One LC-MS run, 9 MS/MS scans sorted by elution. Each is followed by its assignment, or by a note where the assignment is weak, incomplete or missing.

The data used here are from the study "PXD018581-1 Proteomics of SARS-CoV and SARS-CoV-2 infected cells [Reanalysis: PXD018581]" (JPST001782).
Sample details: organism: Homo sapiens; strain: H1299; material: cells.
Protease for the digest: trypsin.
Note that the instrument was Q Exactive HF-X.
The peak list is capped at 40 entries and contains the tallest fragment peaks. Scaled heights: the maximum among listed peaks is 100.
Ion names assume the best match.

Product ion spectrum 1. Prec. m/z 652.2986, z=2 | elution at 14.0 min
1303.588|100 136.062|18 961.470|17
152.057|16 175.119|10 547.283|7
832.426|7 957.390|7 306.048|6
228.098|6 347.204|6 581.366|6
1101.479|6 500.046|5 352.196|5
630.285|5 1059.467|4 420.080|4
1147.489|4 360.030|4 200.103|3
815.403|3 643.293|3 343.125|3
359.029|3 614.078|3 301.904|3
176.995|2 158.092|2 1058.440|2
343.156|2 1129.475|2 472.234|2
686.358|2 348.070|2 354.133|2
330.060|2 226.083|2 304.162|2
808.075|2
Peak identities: no ion series assigned
Hits: no reliable match

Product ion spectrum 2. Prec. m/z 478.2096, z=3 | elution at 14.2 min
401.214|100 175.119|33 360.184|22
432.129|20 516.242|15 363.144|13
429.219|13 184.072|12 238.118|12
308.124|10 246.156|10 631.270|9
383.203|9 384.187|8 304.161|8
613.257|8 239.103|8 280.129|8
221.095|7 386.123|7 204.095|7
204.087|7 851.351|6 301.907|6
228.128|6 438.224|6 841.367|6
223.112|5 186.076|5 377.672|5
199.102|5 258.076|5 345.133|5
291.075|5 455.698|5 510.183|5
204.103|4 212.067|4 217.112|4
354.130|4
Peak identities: no ion series assigned
Hits: unknown

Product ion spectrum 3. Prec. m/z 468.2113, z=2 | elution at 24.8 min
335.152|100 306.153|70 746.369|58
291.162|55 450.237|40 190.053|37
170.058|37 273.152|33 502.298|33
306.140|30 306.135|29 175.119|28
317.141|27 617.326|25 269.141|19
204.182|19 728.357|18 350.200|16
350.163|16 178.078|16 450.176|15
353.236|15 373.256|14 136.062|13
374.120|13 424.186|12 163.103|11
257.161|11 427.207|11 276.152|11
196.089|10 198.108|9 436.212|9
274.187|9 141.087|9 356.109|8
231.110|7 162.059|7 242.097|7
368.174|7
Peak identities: 175.12 (y1 +R), 274.19 (y2 +V), 373.26 (y3 +V), 502.30 (y4 +E), 617.33 (y5 +D), 746.37 (y6 +E), 190.05 (b1 +[Acetyl]-M[Oxidation]), 257.16 (y2-NH3), 728.36 (y6-H2O), 162.06 (a1), 436.21 (p-CH4SO^2), 356.11 (internal EDE-H2O), 374.12 (internal EDE)
Hits:
1. [Acetyl]-M[Oxidation]EDEVVR | 95%

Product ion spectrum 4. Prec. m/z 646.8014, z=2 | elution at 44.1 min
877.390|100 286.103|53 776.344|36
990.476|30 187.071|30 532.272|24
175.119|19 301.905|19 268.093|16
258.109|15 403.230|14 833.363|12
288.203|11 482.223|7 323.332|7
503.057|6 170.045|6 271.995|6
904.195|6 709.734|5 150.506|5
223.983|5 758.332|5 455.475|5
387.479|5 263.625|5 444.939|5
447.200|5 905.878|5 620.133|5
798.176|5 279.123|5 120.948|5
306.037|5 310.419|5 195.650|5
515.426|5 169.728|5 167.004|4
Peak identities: no ion series assigned
Hits: unknown

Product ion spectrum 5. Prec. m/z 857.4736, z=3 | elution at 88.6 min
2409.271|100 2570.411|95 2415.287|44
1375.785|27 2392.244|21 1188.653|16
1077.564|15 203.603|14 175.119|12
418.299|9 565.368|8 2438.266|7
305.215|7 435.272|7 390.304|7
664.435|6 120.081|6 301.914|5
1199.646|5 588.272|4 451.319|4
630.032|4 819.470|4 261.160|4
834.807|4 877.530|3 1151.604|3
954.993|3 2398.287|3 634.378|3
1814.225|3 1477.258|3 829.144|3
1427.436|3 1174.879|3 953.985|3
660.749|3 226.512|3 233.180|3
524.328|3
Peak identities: 175.12 (y1 +R), 435.27 (y3 +FI), 1375.79 (y11), 953.99 (y16^2), 418.30 (b1 +[TMTpro]-I), 565.37 (b2 +F), 664.44 (b3 +V), 1188.65 (y9-NH3), 390.30 (a1), 2570.41 (p), 120.08 (imm. F), 305.22 (intact tag)
Hits:
1. [TMTpro]-IFVNSNTDVAPFLRQEFIR | 90%

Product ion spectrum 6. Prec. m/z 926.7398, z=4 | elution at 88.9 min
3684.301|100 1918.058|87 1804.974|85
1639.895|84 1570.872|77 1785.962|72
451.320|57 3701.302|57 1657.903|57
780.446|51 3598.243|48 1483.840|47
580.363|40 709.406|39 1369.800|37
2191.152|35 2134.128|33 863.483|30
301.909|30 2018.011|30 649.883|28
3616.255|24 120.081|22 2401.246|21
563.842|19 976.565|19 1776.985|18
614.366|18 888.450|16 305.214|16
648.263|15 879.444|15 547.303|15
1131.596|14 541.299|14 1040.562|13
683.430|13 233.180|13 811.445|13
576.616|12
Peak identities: no ion series assigned
Hits: no peptide assigned

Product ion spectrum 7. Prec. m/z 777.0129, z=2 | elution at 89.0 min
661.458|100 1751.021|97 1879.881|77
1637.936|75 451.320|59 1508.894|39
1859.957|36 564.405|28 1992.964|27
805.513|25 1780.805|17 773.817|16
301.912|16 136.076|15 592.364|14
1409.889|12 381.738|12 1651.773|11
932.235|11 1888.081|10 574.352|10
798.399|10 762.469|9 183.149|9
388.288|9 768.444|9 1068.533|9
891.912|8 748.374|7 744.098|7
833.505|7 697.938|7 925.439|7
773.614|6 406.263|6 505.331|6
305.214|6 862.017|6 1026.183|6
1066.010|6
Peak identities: no ion series assigned
Hits: unidentified

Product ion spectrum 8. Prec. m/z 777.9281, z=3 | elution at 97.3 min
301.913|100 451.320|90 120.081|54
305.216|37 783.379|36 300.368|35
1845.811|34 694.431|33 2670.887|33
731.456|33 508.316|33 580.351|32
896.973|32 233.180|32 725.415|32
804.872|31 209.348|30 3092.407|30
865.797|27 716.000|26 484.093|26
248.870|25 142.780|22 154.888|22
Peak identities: no ion series assigned
Hits: unassigned

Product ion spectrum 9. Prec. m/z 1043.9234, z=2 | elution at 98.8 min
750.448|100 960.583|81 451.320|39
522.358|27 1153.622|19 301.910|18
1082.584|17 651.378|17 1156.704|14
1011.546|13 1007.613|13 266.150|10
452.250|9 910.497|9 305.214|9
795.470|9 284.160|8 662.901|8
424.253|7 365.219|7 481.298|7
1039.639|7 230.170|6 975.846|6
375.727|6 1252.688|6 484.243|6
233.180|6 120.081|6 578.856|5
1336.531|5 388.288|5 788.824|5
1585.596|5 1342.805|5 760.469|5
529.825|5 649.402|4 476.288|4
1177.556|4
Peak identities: no ion series assigned
Hits: unknown
Seems to contain ions of: [TMTpro]-AQFVPLPVSVSVEFAVAATDC[Carbamidomethyl]IAK[TMTpro] (3+, m/z 1043.25): 451.32 (y1), 522.36 (y2), 651.38 (b3), 750.45 (b4), 795.47 (y4), 910.50 (y5), 960.58 (b6), 1011.55 (y6), 1082.58 (y7), 1153.62 (y8), 1156.70 (b8), 1252.69 (y9), 1342.81 (b10)